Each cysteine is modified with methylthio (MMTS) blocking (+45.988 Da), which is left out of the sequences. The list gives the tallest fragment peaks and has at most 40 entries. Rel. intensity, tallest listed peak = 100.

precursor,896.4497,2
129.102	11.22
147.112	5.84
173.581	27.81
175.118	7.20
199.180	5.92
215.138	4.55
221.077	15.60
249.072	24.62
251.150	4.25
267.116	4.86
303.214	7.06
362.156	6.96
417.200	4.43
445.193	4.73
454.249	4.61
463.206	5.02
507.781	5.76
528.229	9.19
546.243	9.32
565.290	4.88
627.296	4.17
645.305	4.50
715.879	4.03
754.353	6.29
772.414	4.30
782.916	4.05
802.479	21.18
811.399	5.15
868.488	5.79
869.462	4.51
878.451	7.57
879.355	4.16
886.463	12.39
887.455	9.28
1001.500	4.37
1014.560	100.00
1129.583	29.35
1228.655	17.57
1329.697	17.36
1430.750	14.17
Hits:
* CVLTTVDPDTGIIDRK | confident
PTMs: only the fixed ones; Precursor mass error: -3.2 ppm; Intensity explained: 73%; Bonds covered: 9 of 15; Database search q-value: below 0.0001; Protein: Mitochondrial amidoxime reducing component 2 (Mtarc2, Q922Q1); Observed mass: 1790.885 Da
Marked peaks: 147.112 = y1 +K; 303.214 = y2 +R; 802.479 = y7; 1014.560 = y9 +PD; 507.781 = y9++; 1129.583 = y10 +D; 565.290 = y10++; 1228.655 = y11 +V; 1329.697 = y12 +T; 1430.750 = y13 +T; 715.879 = y13++; 772.414 = y14++ +L; 249.072 = b2 +CV; 362.156 = b3 +L; 463.206 = b4 +T; 129.102 = y1-H2O; 445.193 = b4-H2O; 546.243 = b5-H2O; 645.305 = b6-H2O; 221.077 = a2; 887.455 = precursor-H2O++; 215.138 = LT internal; 417.200 = TTVD internal

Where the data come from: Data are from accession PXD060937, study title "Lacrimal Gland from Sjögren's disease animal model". Derived from Mus musculus. The protease here was trypsin. Spectra from Orbitrap Fusion ETD, fragmentation method HCD.